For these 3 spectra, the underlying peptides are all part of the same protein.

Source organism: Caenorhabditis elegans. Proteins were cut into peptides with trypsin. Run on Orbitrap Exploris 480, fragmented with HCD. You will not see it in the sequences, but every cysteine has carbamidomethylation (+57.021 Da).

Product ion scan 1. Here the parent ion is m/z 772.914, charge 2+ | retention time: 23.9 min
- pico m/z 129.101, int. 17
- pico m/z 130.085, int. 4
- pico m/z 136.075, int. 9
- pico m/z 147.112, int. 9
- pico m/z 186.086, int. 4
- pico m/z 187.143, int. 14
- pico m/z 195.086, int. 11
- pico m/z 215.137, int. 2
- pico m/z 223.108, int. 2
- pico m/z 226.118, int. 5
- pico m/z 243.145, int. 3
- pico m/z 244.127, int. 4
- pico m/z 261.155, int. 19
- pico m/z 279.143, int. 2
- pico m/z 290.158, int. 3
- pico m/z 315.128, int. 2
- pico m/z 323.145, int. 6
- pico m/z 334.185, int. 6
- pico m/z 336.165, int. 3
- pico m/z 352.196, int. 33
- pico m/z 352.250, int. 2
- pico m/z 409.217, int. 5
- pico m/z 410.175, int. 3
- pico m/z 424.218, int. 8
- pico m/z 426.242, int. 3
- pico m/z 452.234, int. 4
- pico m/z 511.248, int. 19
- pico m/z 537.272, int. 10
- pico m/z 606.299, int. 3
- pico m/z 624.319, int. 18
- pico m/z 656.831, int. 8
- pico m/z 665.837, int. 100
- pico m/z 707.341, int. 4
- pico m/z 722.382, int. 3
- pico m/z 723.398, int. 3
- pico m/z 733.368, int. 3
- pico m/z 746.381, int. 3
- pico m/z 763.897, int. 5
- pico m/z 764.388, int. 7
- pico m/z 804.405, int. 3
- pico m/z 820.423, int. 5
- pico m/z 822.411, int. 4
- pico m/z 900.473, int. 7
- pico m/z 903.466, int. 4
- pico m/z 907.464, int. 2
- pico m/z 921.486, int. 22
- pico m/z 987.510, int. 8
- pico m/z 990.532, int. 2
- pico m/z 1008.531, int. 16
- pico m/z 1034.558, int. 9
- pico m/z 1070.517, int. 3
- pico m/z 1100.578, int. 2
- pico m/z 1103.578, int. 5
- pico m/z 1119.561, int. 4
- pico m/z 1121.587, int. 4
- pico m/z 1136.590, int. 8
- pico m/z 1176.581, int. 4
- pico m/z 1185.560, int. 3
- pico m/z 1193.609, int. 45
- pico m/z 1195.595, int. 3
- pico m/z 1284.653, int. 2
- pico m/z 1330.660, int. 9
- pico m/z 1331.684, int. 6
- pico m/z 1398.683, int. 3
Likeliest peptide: TIHGQSPTVLSYNK
Chance of being right: 90%
Runners-up: none
Interpreted peaks: y1-H2O 129.101; y1-NH3 130.085; imm. Y 136.075; y1 147.112; int GQ 186.086; a2 187.143; int HG 195.086; b2 215.137; y2-H2O 243.145; y2-NH3 244.127; y2 261.155; int HGQ 323.145; b3-H2O 334.185; b3 352.196; b4 409.217; int HGQS 410.175; y3 424.218; b9-H2O^2 452.234; y4 511.248; b5 537.272; b6-H2O 606.299; y12-H2O^2 656.831; y12^2 665.837; y13^2 722.382; y6 723.398; precursor-H2O^2 763.897; precursor-NH3^2 764.388; b8-H2O 804.405; b8 822.411; b9-H2O 903.466; y9-H2O 990.532; y9 1008.531; b10 1034.558; b11-H2O 1103.578; y10-NH3 1119.561; b11 1121.587; y10 1136.590; y11-NH3 1176.581; y11 1193.609; b12 1284.653; y12 1330.660; b13 1398.683

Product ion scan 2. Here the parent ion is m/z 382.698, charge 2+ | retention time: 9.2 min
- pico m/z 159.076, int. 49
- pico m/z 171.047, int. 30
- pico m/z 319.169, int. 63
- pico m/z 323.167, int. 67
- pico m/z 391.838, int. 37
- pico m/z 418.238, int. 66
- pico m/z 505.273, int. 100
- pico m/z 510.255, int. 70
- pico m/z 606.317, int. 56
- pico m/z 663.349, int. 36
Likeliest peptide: TGTSVSGR
Chance of being right: 99%
Runners-up: none
Interpreted peaks: b2 159.076; y3 319.169; y7-H2O^2 323.167; y4 418.238; y5 505.273; y6 606.317; y7 663.349

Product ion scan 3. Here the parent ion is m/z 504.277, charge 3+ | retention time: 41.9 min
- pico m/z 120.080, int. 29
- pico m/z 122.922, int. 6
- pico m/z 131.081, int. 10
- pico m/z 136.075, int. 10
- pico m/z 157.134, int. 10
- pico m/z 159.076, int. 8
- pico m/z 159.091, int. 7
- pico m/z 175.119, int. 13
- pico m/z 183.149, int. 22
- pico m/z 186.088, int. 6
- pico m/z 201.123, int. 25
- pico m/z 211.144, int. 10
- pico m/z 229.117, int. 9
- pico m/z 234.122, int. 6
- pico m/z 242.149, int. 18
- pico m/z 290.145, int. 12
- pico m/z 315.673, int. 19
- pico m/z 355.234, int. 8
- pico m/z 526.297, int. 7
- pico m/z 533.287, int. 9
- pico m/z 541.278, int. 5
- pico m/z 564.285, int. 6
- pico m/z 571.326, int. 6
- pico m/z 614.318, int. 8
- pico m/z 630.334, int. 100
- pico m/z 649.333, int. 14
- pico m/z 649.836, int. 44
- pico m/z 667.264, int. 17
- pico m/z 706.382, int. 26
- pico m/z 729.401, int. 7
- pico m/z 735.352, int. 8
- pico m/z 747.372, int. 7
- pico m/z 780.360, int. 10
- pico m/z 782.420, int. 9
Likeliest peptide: LQINGQQVPLMNR
Chance of being right: 99%
Runners-up: none
Interpreted peaks: y1 175.119; b2 242.149; y5^2 315.673; b3 355.234; b5 526.297; y4 533.287; y5 630.334; y6 729.401; b7 782.420

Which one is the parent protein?
RRM domain-containing protein (cfim-2, C1P629).

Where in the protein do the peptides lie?
TIHGQSPTVLSYNK (155-168), TGTSVSGR (213-220), LQINGQQVPLMNR (255-267).

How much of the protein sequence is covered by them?
Residues covered: 35; residues in the protein: 491; coverage: 7%.